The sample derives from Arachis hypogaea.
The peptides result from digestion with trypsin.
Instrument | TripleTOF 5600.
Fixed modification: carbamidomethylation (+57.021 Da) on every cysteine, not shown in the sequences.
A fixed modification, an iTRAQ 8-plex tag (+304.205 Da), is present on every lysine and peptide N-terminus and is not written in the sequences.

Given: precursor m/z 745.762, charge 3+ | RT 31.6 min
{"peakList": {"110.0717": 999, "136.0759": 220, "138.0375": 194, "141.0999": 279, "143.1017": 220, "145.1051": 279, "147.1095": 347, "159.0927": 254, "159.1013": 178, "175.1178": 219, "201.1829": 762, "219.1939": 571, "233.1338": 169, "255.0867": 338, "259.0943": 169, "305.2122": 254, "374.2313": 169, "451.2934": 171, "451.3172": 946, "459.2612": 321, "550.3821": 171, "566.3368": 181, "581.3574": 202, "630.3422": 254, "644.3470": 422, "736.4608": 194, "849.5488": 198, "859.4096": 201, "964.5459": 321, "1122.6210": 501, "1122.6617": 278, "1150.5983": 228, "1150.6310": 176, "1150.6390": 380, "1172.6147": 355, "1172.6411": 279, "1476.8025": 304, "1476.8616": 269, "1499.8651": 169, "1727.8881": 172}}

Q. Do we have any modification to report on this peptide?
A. No, none.

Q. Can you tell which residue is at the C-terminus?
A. K (lysine).

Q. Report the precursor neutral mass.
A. 2234.264 Da; that is (m/z − 1.00728) times 3.

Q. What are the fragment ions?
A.
ion	m/z
y1 +K	451.32
y2 +V	550.38
y3 +W	736.46
y4 +I	849.55
b6	964.55
b7 +W	1150.63
b8^2+ +H	644.35
b10 +VI	1499.87
H immonium	110.07
W immonium	159.09
tag ion	305.21

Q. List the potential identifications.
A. RFEGLGWHVIWVK
Certainty: almost certain, 99%
Competing matches: none

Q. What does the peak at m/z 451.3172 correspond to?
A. m/z 451.3172 is labelled y1, which refers to the last residue (K), charge 1+.